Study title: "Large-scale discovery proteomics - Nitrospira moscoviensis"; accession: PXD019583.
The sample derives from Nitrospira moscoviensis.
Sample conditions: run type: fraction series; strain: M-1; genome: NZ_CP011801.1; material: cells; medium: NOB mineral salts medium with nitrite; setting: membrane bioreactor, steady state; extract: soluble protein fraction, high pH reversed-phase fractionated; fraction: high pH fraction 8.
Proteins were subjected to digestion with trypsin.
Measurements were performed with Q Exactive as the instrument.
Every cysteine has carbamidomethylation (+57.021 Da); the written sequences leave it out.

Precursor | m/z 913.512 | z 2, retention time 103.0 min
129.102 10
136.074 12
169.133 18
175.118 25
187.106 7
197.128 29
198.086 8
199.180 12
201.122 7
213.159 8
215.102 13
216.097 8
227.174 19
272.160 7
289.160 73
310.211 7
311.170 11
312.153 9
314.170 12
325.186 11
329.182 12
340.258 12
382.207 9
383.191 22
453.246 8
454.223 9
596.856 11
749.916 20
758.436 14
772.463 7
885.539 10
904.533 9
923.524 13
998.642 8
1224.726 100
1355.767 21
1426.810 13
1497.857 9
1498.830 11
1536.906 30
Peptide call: QSLAAMPEILAQLTALR
Confidence: 0.99
Modified residues: none
Chemical formula: C80H140N22O24S
Monoisotopic mass: 1825.0132 Da
Share of listed intensity explained: 51%
Cleavages seen: 9 of 16
From protein: DNA mismatch repair protein MutS (mutS, A0A0K2GIR2)
Residues: 388-404
Species: Nitrospira moscoviensis
Observed mass: 1825.009 Da
Order not shown by the fragments: Q1-S2, P7-E8, A11-L16
Assigned peaks: 175.118 y1, 198.086 b2-H2O, 199.180 internal IL-CO, 201.122 internal SL, 216.097 b2, 227.174 internal IL, 272.160 internal SLA, 311.170 b3-H2O, 312.153 b3-NH3, 329.182 b3, 382.207 b4-H2O, 383.191 b4-NH3, 453.246 b5-H2O, 454.223 b5-NH3, 772.463 y7, 885.539 y8, 998.642 y9, 1224.726 y11, 1355.767 y12, 1426.810 y13, 1497.857 y14